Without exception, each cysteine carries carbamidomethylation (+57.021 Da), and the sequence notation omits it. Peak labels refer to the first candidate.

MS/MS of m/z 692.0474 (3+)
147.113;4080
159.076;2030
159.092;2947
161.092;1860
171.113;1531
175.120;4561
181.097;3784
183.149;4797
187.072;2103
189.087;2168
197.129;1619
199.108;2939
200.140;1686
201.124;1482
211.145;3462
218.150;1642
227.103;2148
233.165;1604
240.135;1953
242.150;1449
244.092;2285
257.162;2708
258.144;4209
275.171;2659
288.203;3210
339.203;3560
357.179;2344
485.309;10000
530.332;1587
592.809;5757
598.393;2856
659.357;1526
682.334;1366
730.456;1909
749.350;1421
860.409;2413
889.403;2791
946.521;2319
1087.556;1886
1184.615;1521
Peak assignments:
y1: 147.113
a2: 161.092
b2: 189.087
y2-H2O: 257.162
y2-NH3: 258.144
y2: 275.171
int PLQ: 339.203
int LDQ: 357.179
y4: 485.309
y5: 598.393
b11++: 682.334
b7: 860.409
Putative peptide: TSEEREKFLDQLLPLQK
Match confidence: probable
Modifications: none | Elemental formula: C92H152N24O30 | Theoretical neutral mass: 2073.1106 Da | Intensity explained: 37% | Bonds covered: 7 of 16 | From protein: Pyruvate, phosphate dikinase (ppdK, A0A0K2GF53) | Location: 601-617 | Species: Nitrospira moscoviensis | Residues the ladder does not order: T1-S2, E3-K7, F8-Q11, P14-L15

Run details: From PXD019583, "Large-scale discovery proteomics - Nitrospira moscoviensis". This sample is of Nitrospira moscoviensis origin. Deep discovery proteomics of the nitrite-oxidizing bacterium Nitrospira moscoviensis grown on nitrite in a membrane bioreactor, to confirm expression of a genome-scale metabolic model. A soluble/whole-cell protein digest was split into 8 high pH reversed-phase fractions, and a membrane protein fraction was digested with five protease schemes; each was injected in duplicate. Digestion enzyme: trypsin. Data acquired on Q Exactive.